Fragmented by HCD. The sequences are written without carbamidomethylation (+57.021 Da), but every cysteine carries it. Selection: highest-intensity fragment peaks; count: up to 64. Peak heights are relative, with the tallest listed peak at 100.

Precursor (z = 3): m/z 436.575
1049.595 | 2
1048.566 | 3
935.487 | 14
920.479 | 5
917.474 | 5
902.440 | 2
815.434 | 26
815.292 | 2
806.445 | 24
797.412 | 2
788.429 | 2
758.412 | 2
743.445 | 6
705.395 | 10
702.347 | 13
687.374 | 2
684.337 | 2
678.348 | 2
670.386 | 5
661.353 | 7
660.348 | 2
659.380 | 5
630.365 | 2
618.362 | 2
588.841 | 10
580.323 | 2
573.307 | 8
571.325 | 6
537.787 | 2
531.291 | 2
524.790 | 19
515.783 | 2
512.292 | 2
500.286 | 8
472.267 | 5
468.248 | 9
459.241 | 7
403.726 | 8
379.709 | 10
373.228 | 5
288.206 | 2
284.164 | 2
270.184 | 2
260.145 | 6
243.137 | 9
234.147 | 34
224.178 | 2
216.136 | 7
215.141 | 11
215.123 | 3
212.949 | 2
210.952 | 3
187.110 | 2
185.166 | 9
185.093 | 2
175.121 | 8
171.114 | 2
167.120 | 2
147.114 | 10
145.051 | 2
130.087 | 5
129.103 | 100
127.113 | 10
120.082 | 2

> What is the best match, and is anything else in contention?
MKIETSLRDSK
Assignment confidence: 0.99

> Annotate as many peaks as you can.
  129.10 y1-H2O
  130.09 y1-NH3
  147.11 y1
  216.14 y2-H2O
  234.15 y2
  260.15 b2
  373.23 b3
  403.73 y7++
  459.24 y8-H2O++
  468.25 y8++
  515.78 y9-H2O++
  524.79 y9++
  537.79 b9++
  580.32 y10-NH3++
  588.84 y10++
  618.36 y5
  705.40 y6
  788.43 y7-H2O
  806.45 y7
  917.47 y8-H2O
  935.49 y8
  1048.57 y9

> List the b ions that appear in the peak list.
b2, b3 and b9.

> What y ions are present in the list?
y1, y2, y5, y6, y7, y8, y9 and y10.